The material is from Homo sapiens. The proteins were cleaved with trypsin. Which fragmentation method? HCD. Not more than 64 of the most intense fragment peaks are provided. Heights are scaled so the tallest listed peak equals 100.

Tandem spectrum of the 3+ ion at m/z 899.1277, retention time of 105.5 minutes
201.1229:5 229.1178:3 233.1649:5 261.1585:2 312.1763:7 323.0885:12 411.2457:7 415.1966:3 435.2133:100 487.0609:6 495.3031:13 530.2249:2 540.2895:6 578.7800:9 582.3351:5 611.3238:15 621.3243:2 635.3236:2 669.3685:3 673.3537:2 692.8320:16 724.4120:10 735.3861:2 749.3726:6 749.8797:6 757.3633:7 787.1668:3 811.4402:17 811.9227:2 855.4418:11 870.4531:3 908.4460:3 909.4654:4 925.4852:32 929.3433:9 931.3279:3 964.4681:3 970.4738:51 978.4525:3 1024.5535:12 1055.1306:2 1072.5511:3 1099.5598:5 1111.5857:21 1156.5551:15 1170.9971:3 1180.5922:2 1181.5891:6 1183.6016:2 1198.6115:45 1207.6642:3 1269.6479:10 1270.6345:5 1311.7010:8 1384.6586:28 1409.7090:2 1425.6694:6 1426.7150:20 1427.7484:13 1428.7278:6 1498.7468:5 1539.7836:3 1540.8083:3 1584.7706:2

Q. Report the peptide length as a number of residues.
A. Residues: 24.

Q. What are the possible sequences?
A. RGPAISSWDWLDISSVNSLAEVHR (secure)

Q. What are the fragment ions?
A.
y2: 312.1763
y3: 411.2457
y4: 540.2895
y5: 611.3238
y6: 724.4120
y7: 811.4402
y8: 925.4852
y9: 1024.5535
y10: 1111.5857
y11: 1198.6115
y12: 1311.7010
y13: 1426.7150
b5: 495.3031
b6: 582.3351
b7: 669.3685
b8: 855.4418
b9: 970.4738
b10: 1156.5551
b10++: 578.7800
b11: 1269.6479
b11++: 635.3236
b12: 1384.6586
b12++: 692.8320
b13++: 749.3726
b14: 1584.7706
y8-NH3: 908.4460
y11-H2O: 1180.5922
y11-NH3: 1181.5891
y13-NH3: 1409.7090
b22-H2O++: 1183.6016
IS internal: 201.1229
LD internal: 229.1178
DWL internal: 415.1966
DWLD internal: 530.2249
b13++ iso1: 749.8797

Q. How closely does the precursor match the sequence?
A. A theoretical m/z of 899.1244 puts the error at +3.7 ppm.